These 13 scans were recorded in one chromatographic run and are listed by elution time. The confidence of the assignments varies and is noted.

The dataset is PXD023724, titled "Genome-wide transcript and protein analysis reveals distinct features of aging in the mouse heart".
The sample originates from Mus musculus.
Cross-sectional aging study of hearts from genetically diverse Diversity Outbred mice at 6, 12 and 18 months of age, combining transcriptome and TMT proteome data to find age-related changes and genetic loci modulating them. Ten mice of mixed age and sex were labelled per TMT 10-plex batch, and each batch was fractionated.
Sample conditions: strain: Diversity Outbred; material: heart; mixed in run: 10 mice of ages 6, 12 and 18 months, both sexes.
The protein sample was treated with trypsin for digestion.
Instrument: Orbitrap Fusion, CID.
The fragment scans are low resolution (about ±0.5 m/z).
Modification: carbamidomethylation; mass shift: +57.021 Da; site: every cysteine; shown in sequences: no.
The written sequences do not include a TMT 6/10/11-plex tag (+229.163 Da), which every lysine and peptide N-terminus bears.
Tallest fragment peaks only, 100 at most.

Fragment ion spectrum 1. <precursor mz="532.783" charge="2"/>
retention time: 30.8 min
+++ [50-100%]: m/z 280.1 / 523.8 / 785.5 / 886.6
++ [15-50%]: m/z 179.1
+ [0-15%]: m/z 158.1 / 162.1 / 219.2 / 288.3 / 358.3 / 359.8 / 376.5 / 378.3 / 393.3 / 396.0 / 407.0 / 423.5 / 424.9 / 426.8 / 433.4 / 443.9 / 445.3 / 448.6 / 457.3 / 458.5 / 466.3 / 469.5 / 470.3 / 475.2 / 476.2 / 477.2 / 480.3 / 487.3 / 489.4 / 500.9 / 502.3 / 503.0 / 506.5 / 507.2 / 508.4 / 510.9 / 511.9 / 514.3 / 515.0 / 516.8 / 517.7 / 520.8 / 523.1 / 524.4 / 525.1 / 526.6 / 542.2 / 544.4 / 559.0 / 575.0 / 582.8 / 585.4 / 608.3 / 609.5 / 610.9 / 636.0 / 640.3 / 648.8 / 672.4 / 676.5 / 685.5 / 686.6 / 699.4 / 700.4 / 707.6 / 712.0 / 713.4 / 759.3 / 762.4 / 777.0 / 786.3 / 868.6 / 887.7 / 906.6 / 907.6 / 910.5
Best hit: QVQSLTC
Conf.: 98%
Alternative assignments: none found
Theoretical neutral mass: 1063.5535 Da
Neutral mass: 1063.551 Da
Order not shown by the fragments: none
Ions assigned: 523.8 p-H2O++; 785.5 b_5; 886.6 b_6; 280.1 y_2; 179.1 y_1; 585.4 b_3; 480.3 y_4; 393.3 y_3; 887.7 b_6 isotope; 608.3 y_5; 457.3 b_2; 672.4 b_4; 162.1 y_1-NH3; 868.6 b_6-H2O; 358.3 b_1; 609.5 y_5 isotope

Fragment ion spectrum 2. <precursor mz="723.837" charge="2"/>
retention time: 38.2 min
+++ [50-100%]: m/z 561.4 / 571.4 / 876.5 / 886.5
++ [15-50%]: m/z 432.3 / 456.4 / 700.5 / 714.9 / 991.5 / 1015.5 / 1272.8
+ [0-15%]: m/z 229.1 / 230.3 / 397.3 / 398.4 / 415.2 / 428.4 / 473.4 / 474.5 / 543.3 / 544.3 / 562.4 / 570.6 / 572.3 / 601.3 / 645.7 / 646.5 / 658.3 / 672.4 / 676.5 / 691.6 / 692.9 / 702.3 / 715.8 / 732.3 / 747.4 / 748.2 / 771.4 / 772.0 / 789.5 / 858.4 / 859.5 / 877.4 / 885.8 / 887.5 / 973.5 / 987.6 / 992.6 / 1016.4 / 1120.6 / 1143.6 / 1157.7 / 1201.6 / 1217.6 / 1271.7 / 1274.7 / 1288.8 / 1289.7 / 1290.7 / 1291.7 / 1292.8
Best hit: PEDEADEWAR
Conf.: 99%
Alternative assignments: none found
Theoretical neutral mass: 1445.6626 Da
Neutral mass: 1445.659 Da
Order not shown by the fragments: P1-E2
Ions assigned: 886.5 b_6; 561.4 y_4; 571.4 b_3; 876.5 y_7; 1015.5 b_7; 432.3 y_3; 1272.8 b_9; 991.5 y_8; 456.4 b_2; 700.5 b_4; 714.9 p-H2O++; 747.4 y_6; 1201.6 b_8; 771.4 b_5; 887.5 b_6 isotope; 877.4 y_7 isotope; 858.4 y_7-H2O; 676.5 y_5; 562.4 y_4 isotope; 572.3 b_3 isotope; 1016.4 b_7 isotope; 658.3 y_5-H2O; 992.6 y_8 isotope; 748.2 y_6 isotope

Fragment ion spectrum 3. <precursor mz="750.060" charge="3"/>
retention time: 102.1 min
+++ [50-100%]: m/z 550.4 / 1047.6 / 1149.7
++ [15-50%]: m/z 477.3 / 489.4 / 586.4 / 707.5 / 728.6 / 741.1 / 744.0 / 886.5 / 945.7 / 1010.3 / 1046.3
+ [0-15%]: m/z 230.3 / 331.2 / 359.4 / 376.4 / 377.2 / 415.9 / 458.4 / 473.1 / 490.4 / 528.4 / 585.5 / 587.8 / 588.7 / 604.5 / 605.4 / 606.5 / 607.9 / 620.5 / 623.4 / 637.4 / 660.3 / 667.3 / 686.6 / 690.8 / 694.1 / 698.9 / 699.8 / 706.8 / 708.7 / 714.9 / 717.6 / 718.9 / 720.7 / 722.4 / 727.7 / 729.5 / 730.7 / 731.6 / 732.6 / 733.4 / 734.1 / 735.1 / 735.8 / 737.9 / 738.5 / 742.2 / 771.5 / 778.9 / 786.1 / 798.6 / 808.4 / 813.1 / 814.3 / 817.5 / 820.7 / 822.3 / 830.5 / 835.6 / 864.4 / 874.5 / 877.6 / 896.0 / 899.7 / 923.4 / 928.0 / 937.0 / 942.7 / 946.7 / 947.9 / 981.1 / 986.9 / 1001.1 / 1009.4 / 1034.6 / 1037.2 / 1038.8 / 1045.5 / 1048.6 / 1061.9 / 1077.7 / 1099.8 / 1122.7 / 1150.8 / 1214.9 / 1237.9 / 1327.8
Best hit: EVFTEQADLSGITETK with a sodium ion in place of a proton (+21.982 Da); the site is not settled
Conf.: 90%
Alternative assignments: none found
Neutral mass: 2247.158 Da
Ions assigned: 550.4 y_8++; 1149.7 b_8; 945.7 y_15++; 707.5 y_11++; 477.3 y_2; 886.5 b_14++; 376.4 y_1; 822.3 y_13++; 359.4 b_1 or y_1-NH3; 835.6 b_5; 896.0 y_14++; 458.4 b_2; 605.4 b_3; 937.0 b_15++ or y_15-H2O++; 1150.8 b_8 isotope; 817.5 b_5-H2O; 1034.6 b_7; 1099.8 y_8; 899.7 y_6; 1214.9 y_9

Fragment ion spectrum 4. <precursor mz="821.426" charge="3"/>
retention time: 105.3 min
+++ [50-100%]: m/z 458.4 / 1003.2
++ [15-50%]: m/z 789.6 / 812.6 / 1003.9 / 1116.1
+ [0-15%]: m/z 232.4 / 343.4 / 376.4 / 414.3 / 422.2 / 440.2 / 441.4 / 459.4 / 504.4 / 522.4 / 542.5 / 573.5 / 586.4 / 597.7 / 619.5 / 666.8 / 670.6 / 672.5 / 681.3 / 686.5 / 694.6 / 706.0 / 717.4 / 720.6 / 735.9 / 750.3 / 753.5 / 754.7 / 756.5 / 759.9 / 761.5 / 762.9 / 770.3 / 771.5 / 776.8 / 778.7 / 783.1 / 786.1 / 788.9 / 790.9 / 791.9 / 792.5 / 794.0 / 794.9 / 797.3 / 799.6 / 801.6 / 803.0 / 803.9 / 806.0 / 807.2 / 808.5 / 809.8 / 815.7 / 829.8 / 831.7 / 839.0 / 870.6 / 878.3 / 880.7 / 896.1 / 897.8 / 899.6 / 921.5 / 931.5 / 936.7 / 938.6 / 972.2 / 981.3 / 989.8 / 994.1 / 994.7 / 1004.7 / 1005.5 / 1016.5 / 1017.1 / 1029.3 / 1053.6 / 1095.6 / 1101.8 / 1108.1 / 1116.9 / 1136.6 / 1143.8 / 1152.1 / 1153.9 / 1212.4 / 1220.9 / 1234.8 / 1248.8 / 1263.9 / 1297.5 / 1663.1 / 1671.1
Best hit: LAQQTVATGVVNIDEVDPEGR and a sodium ion in place of a proton (+21.982 Da), position not fixed by the fragments
Conf.: 90%
Alternative assignments: none found
Neutral mass: 2461.256 Da
Ions assigned: 1003.2 b_17++; 458.4 y_4; 1116.1 b_19++; 801.6 y_7; 761.5 y_14++; 459.4 y_4 isotope; 870.6 b_6; 414.3 b_2; 440.2 y_4-H2O

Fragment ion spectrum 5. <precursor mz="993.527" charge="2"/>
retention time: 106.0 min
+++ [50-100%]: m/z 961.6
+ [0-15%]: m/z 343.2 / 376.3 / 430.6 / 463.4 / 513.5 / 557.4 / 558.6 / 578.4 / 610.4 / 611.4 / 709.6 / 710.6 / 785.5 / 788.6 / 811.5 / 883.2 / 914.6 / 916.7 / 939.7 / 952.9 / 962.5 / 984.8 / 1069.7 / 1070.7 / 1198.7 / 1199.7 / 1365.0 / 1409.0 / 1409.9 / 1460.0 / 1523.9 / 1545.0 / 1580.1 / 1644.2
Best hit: LSM[Oxidation]PIECAEVFSK selected as M+1
Conf.: 90%
Alternative assignments: none found
Theoretical neutral mass: 1984.0415 Da
Neutral mass: 1985.039 Da (M+1 peak)
Order not shown by the fragments: L1-M3, P4-E6, C7-E9, V10-F11, S12-K13
Ions assigned: 463.4 y_2; 1409.0 y_10; 916.7 b_6; 709.6 y_4

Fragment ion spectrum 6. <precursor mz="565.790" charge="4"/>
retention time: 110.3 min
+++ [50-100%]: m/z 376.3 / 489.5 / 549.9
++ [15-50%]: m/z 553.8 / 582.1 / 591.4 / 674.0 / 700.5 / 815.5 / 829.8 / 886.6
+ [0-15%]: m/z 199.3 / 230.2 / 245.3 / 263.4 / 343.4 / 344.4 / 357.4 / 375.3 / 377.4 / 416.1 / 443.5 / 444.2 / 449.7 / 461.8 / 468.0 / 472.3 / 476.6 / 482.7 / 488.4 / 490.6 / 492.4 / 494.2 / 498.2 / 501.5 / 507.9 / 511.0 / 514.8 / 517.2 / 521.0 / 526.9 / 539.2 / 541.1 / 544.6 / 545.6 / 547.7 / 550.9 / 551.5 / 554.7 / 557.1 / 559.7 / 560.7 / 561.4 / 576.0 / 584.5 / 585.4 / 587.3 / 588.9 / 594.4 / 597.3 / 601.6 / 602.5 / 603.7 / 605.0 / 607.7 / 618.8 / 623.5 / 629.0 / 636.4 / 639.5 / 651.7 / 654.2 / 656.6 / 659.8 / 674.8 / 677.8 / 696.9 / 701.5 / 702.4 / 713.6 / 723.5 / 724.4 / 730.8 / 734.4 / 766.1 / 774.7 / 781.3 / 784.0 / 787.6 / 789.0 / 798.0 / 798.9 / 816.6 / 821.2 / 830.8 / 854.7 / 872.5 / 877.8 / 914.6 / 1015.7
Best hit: LELDDVTSNM[Oxidation]EQIIK and a calcium ion in place of two protons (+37.947 Da), position not fixed by the fragments
Conf.: 90%
Alternative assignments: none found
Neutral mass: 2259.131 Da
Ions assigned: 376.3 y_1; 489.5 y_2; 815.5 b_5; 674.0 y_9++; 700.5 b_4; 490.6 y_2 isotope; 602.5 y_3; 472.3 b_2; 623.5 y_8++; 723.5 y_10++; 377.4 y_1 isotope; 914.6 b_6; 713.6 y_4-NH3; 701.5 b_4 isotope; 584.5 y_3-H2O; 816.6 b_5 isotope; 1015.7 b_7; 343.4 b_1

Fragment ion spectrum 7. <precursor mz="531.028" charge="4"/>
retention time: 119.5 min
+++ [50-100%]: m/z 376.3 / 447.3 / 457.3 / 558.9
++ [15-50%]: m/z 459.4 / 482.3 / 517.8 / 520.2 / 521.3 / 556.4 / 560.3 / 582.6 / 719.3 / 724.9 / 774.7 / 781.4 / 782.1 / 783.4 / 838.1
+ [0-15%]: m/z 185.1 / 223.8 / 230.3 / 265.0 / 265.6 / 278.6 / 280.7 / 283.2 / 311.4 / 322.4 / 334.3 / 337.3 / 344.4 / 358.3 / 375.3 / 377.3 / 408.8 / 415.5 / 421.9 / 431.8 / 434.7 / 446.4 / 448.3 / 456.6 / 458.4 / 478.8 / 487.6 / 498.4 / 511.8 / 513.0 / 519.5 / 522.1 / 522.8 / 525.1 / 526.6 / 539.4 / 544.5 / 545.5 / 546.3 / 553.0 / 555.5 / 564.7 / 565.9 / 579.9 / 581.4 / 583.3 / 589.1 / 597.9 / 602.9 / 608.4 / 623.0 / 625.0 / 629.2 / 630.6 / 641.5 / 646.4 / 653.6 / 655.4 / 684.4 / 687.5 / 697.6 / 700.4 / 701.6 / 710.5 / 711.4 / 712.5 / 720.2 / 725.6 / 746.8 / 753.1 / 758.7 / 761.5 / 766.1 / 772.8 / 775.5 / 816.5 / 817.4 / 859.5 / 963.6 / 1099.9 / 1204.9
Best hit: PMSTHMANQINQYK
Conf.: 80%
Alternative assignments: anything else (20%)
Neutral mass: 2120.083 Da
Ions assigned: 376.3 y_1; 781.4 y_4; 783.4 b_5; 511.8 y_6++; 646.4 b_4; 539.4 y_2; 377.3 y_1 isotope

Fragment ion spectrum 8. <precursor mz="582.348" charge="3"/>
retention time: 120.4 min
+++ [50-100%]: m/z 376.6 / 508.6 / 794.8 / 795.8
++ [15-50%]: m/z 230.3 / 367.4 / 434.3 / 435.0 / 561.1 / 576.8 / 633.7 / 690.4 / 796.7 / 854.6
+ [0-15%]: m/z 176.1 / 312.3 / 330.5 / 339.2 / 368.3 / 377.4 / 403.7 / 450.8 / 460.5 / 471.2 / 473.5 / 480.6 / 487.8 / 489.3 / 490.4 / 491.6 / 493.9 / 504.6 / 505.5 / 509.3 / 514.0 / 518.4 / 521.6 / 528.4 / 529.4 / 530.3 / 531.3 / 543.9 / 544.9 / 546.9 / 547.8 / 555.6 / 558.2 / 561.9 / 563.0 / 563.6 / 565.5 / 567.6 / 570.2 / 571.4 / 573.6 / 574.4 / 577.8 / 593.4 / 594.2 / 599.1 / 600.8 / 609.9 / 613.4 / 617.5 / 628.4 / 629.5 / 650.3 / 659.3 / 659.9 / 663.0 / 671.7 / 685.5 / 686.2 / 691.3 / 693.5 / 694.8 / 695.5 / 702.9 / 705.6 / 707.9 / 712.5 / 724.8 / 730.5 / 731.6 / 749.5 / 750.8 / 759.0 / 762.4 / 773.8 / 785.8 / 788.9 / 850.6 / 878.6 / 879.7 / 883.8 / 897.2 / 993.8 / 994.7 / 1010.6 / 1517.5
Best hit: HLLGVEDLLQK with a sodium ion in place of a proton (+21.982 Da); the site is not settled
Conf.: 90%
Alternative assignments: none found
Neutral mass: 1744.022 Da
Ions assigned: 376.6 y_1; 508.6 b_7++; 434.3 y_5++; 367.4 b_1; 633.7 y_9++; 377.4 y_1 isotope; 731.6 b_5-H2O; 593.4 b_3; 730.5 y_4; 878.6 b_6; 480.6 b_2; 504.6 y_2; 685.5 b_10++; 339.2 a_1; 879.7 b_6 isotope; 368.3 b_1 isotope; 617.5 y_3; 749.5 b_5; 594.2 b_3 isotope

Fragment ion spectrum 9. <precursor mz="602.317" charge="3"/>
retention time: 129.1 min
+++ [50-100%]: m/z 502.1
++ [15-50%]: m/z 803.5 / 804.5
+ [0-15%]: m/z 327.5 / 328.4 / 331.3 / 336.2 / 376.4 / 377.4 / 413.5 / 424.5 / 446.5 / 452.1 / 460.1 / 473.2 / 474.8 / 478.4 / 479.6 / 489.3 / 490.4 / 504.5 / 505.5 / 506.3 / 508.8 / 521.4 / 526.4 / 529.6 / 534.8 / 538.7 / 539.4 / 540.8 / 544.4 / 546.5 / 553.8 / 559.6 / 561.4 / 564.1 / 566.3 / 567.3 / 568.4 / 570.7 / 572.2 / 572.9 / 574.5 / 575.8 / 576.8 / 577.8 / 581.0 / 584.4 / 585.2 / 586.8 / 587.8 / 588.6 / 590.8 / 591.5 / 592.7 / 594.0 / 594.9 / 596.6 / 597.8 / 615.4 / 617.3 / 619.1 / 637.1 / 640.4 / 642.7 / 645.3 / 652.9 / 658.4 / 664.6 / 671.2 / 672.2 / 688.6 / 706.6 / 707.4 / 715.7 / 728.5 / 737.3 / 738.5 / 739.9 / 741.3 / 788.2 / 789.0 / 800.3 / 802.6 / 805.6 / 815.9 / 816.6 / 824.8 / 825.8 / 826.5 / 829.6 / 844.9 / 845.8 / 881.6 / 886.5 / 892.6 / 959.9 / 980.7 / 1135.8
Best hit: TFPLDVGSVVGYSGR with a sodium ion in place of a proton (+21.982 Da) (unlocalised)
Conf.: 40%
Alternative assignments: anything else (60%)
Neutral mass: 1803.929 Da
Ions assigned: 596.6 p-H2O+++; 824.8 y_8; 478.4 b_2; 559.6 y_11++; 980.7 y_10

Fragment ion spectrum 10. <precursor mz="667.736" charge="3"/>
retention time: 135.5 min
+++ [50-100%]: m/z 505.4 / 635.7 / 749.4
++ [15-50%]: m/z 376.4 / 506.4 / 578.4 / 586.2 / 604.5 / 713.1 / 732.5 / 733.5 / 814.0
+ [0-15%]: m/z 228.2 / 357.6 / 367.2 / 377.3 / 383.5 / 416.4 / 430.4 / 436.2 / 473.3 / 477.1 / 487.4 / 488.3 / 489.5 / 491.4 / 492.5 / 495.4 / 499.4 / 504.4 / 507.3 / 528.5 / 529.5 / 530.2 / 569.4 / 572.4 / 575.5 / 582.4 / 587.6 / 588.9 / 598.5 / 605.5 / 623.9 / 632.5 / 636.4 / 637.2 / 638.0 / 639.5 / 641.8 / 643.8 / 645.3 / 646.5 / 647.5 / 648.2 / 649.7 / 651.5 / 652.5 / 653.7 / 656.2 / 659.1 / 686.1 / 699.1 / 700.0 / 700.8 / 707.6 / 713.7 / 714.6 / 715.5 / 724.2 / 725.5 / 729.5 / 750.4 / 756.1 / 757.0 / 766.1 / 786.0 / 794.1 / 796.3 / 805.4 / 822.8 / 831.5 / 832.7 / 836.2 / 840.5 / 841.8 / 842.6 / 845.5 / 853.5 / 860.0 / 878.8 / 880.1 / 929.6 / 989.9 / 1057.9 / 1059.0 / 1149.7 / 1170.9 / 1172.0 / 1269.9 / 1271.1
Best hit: SIITLDGGALVQVQ[Deamidated]K
Conf.: 98%
Alternative assignments: none found
Theoretical neutral mass: 2000.1923 Da
Neutral mass: 2000.186 Da
Order not shown by the fragments: S1-I2, I3-G7, G8-A9
Ions assigned: 749.4 b_13++; 635.7 b_11++; 505.4 y_2; 732.5 y_4; 376.4 y_1; 586.2 b_10++; 604.5 y_3; 506.4 y_2 isotope; 733.5 y_4 isotope; 529.5 b_9++; 377.3 y_1 isotope; 831.5 y_5; 715.5 y_4-NH3; 1269.9 b_11; 605.5 y_3 isotope; 488.3 y_2-NH3; 430.4 b_2; 487.4 y_2-H2O; 929.6 b_7

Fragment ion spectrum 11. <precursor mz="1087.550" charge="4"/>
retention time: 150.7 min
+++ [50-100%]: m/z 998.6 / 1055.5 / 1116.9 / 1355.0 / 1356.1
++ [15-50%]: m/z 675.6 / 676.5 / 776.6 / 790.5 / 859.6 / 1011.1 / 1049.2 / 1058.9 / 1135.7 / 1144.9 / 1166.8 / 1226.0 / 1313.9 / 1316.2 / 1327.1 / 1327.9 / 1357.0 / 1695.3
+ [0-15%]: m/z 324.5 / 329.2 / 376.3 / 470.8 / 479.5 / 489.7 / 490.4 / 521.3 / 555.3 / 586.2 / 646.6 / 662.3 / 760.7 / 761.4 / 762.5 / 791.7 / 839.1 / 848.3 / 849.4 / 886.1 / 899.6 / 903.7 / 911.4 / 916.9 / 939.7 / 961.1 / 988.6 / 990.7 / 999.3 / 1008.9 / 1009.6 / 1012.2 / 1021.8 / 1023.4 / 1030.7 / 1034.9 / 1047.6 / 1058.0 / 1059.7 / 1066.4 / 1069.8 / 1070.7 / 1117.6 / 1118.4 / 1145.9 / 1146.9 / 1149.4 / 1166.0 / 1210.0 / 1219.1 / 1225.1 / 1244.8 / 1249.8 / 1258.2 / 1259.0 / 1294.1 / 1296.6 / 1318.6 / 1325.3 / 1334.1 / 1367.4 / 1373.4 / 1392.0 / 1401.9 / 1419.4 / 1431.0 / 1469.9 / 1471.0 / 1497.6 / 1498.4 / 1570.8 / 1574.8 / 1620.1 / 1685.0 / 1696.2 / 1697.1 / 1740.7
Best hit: ATPYNYPVPVRDDGN[Deamidated]MPDVPSHPQDPLGPSLDWLK
Conf.: 80%
Alternative assignments: ATPYNYPVPVRDDGNMPDVPSHPQDPLGPSLDWLK selected as M+1 (10%)
Neutral mass: 4346.171 Da
Ions assigned for the first candidate: 1116.9 b_18++; 1355.0 y_10; 1356.1 y_10 isotope; 998.6 b_25+++; 1327.1 b_22++; 675.6 y_3; 859.6 b_13++; 1166.8 b_19++; 1011.1 b_16++; 1313.9 b_10-H2O; 790.5 y_4; 1695.3 y_13; 676.5 y_3 isotope; 1144.9 y_8; 776.6 b_5; 1049.2 y_17-H2O++; 1135.7 b_8; 1008.9 y_16++; 1259.0 b_21++; 848.3 y_13++; 1249.8 b_21-H2O++; 916.9 y_14++; 662.3 b_4; 1696.2 y_13 isotope; 376.3 y_1; 1469.9 y_11; 1069.8 y_7-H2O; 1497.6 b_25++; 1373.4 y_23++; 1145.9 y_8 isotope; 939.7 b_6; 903.7 y_5; 990.7 y_6; 791.7 y_4 isotope; 489.7 y_2; 1070.7 y_7-H2O isotope

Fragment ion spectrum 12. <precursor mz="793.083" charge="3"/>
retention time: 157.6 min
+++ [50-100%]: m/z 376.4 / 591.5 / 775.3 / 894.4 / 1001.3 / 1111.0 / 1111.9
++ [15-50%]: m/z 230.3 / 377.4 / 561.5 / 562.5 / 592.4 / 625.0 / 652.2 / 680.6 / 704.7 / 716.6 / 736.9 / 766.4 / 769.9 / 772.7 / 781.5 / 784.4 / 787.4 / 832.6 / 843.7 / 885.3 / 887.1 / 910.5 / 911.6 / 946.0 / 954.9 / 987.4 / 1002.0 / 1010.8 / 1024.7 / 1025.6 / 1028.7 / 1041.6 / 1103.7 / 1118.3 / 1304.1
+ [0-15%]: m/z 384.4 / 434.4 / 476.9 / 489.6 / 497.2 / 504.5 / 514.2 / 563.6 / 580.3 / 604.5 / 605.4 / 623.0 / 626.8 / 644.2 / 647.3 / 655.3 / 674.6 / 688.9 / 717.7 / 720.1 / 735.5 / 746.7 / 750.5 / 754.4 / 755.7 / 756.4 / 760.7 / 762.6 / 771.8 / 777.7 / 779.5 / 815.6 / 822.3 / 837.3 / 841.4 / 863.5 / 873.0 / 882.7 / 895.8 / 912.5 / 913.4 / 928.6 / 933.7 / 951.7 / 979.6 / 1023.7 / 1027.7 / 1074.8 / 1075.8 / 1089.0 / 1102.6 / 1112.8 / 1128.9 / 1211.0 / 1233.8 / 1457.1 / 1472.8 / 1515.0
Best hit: FTQEQSWLSLISDSQK and a sodium ion in place of a proton (+21.982 Da), position not fixed by the fragments
Conf.: 90%
Alternative assignments: none found
Neutral mass: 2376.227 Da
Ions assigned: 894.4 b_13++; 591.5 y_3; 1001.3 y_15++; 376.4 y_1; 592.4 y_3 isotope; 787.4 p-H2O+++; 911.6 y_6-NH3; 910.5 y_6-H2O; 1041.6 y_7; 815.6 y_5; 735.5 b_4; 822.3 y_12++; 912.5 y_6-NH3 isotope; 928.6 y_6; 1515.0 y_11; 863.5 b_5; 504.5 y_2; 1128.9 y_8

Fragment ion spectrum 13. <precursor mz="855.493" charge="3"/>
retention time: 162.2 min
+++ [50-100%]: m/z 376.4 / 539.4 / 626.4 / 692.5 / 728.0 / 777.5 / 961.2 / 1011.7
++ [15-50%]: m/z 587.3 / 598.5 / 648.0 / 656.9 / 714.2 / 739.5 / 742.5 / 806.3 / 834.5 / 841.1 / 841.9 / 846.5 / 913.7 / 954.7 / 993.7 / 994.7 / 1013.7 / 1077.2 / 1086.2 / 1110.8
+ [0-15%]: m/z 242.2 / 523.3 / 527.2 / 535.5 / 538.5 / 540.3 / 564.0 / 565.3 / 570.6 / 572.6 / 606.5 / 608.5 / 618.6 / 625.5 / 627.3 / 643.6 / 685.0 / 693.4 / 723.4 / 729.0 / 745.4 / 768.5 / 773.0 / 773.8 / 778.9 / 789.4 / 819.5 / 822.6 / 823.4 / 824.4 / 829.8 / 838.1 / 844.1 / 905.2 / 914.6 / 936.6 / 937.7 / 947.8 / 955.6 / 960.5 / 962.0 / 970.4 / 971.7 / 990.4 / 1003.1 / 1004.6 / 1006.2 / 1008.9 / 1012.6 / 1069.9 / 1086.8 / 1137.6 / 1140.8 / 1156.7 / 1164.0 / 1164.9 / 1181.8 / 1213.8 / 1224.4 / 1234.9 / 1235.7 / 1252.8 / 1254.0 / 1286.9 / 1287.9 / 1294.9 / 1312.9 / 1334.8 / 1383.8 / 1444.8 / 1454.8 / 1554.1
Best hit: GITAAVVIN[Deamidated]GSVAAVGNTISYK
Conf.: 85%
Alternative assignments: anything else (15%)
Theoretical neutral mass: 2563.4627 Da
Neutral mass: 2563.457 Da
Order not shown by the fragments: G1-A5, V7-N9, G10-S11, G16-T18
Ions assigned: 1011.7 y_7; 728.0 b_14++; 777.5 b_15++; 539.4 y_2; 376.4 y_1; 626.4 y_3; 961.2 b_19-H2O++; 692.5 b_13++; 648.0 b_12-H2O++; 913.7 b_18++; 954.7 y_6 or b_8; 739.5 y_4; 742.5 b_6; 806.3 b_16++ or y_14++; 1086.2 b_21-H2O++; 1013.7 b_20++; 1110.8 y_8; 598.5 b_11-H2O++; 656.9 b_12++; 625.5 b_5-H2O; 1181.8 y_9; 970.4 b_19++; 1554.1 b_15; 1012.6 y_7 isotope; 822.6 y_5-H2O; 540.3 y_2 isotope; 1454.8 b_14; 1213.8 b_11; 1312.9 b_12; 643.6 b_5; 608.5 y_3-H2O; 1069.9 b_9; 1252.8 y_10; 1383.8 b_13; 627.3 y_3 isotope; 768.5 b_15-H2O++; 1004.6 b_20-H2O++; 1254.0 y_10 isotope